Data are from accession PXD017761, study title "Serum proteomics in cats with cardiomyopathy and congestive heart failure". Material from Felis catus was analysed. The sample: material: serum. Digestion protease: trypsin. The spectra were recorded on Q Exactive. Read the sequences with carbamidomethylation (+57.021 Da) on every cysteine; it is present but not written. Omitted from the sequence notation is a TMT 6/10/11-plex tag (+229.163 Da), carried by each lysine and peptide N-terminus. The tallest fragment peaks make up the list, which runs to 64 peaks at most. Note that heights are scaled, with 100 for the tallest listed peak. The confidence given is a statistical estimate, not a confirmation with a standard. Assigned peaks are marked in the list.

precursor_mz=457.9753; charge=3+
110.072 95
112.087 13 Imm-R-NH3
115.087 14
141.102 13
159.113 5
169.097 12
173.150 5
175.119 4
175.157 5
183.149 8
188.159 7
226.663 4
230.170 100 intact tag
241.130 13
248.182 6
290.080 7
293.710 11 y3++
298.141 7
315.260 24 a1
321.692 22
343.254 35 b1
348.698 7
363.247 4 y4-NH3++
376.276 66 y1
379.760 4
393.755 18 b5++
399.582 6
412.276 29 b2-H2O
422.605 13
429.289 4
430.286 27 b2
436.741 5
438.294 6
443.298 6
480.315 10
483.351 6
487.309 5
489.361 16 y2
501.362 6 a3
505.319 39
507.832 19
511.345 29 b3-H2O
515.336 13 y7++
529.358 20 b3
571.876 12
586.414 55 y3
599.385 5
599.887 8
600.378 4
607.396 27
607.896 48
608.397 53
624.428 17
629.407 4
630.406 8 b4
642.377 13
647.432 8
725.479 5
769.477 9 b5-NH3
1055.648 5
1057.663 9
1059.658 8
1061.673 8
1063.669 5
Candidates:
  ISVTRPLK - high, 99%
Modified residues: only the fixed ones; Formula: C57[13C]8H116N14[15N]2O15; Theoretical neutral mass: 1370.9015 Da; Error: +1.9 ppm; Cleavages seen: 7 of 7; Taxon: Felis catus; Residues the ladder does not order: none